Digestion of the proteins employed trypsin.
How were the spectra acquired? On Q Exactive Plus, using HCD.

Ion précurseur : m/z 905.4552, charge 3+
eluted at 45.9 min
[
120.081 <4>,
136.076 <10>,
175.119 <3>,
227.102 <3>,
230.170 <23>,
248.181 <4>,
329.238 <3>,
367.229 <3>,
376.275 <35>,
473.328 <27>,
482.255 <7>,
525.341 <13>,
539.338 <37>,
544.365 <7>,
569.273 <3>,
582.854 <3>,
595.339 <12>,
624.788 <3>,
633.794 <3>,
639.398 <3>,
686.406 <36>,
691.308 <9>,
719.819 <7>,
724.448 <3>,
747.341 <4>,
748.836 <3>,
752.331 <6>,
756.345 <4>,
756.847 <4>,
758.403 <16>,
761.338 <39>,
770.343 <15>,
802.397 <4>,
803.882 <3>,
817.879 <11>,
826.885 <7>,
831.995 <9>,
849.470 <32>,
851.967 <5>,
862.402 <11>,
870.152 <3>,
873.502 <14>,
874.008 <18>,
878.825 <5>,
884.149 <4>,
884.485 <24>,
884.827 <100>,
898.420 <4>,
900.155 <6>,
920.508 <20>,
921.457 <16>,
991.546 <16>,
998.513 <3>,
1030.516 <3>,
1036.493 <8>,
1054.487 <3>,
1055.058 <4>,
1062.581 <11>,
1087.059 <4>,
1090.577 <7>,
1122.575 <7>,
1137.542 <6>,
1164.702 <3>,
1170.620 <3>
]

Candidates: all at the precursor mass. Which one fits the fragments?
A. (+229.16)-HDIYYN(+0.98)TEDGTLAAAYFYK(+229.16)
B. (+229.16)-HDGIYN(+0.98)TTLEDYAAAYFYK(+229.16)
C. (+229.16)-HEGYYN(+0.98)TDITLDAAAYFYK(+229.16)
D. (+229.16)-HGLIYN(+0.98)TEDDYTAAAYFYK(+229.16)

(A)
Match counts for b and y ions: 21 for A, 11 for B, 10 for C and 10 for D.

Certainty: 99%
Annotation: {"y1": 376.28, "y2": 539.34, "y3": 686.41, "y4": 849.47, "y5": 920.51, "y6": 991.55, "y7": 1062.58, "b1": 367.23, "b2": 482.26, "b3": 595.34, "b4": 758.40, "b5": 921.46, "b6": 1036.49, "b7": 1137.54, "b7++": 569.27, "b8++": 633.79, "b9++": 691.31, "b10++": 719.82, "b11++": 770.34, "b12++": 826.89, "b13++": 862.40, "b8-H2O++": 624.79, "b11-H2O++": 761.34, "b12-H2O++": 817.88, "Imm-F": 120.08, "Imm-Y": 136.08, "tag ion": 230.17}